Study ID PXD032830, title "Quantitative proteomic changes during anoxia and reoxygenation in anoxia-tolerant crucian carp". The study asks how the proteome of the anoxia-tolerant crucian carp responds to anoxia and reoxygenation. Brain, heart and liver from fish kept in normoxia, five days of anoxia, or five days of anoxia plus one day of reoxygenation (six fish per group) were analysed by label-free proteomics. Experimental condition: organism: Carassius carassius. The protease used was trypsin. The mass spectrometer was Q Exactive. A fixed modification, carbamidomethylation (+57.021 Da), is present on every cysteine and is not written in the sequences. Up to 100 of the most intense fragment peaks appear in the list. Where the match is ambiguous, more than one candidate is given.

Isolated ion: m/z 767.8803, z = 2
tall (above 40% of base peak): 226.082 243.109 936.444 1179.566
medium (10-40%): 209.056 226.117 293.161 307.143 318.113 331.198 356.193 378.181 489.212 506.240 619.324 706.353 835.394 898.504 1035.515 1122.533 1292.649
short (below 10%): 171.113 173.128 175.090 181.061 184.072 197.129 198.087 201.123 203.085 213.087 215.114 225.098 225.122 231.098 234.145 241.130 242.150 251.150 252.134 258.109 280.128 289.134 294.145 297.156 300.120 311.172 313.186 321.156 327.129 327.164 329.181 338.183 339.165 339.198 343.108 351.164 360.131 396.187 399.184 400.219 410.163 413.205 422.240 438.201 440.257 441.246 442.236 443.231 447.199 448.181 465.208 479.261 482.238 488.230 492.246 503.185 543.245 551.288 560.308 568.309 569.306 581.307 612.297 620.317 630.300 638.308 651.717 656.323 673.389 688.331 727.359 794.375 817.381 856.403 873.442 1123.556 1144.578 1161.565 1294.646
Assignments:
ion	m/z
internal-GI	171.113
y2-H2O+	225.098
y2+	243.109
internal-IH	251.150
a3+	294.145
y3-H2O+	338.183
y3+	356.193
y4+	413.205
y5-H2O+	482.238
y6-H2O+	581.307
b13-NH3++	638.308
y7+	656.323
b6-NH3+	688.331
b14-H2O++	706.353
b9+	936.444
b10+	1035.515
b11+	1122.533
b12-H2O+	1161.565
b12+	1179.566
b13+	1292.649
Candidates, best first:
- YASRLNSSGVSGIHS (prob. 90%)
Chemical formula: C64H103N21O23
Calculated mass: 1533.7536 Da
Mass error: -4.9 ppm
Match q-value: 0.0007
Stretches of unproven order: Y1-S8, H14-S15